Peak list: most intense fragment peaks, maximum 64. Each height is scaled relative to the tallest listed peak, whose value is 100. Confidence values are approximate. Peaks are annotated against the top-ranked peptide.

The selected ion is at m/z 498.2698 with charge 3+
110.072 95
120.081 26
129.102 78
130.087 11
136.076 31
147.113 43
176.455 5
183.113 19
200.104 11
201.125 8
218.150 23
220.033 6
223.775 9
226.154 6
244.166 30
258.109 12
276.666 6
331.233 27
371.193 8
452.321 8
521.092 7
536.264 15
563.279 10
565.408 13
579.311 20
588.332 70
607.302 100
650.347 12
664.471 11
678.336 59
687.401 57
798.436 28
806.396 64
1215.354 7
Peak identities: 147.113 -> y1, 218.150 -> y2, 331.233 -> y3, 588.332 -> y5, 687.401 -> y6, 536.264 -> b4, 607.302 -> b5, 678.336 -> b6, 806.396 -> b7, 129.102 -> y1-H2O, 130.087 -> y1-NH3, 201.125 -> y2-NH3, 798.436 -> y7-NH3, 650.347 -> a6, 200.104 -> internal AQ, 258.109 -> internal EQ, 371.193 -> internal EQL, 120.081 -> Imm-F
Interpretation: MRFTAAQVEQLAK
Estimated confidence: high
Modifications: none | Share of listed intensity explained: 70% | Bond coverage: 8 of 12 | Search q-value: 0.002 | Species: Nitrososphaera viennensis | Cleavage: one end was not made by the enzyme | Residues whose order the peaks leave open: M1-T4, E9-Q10

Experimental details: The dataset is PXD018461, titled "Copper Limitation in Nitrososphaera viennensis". Organism(s): Nitrososphaera viennensis EN76. Experimental condition: strain: EN76; material: cells; treatment: copper limitation (TETA chelator); time: 13 days; extract: TRIzol protein extract. The digestion used trypsin. The mass spectrometer was Q Exactive Plus. Fragments with a clear isotope pattern were recalculated as singly charged ions.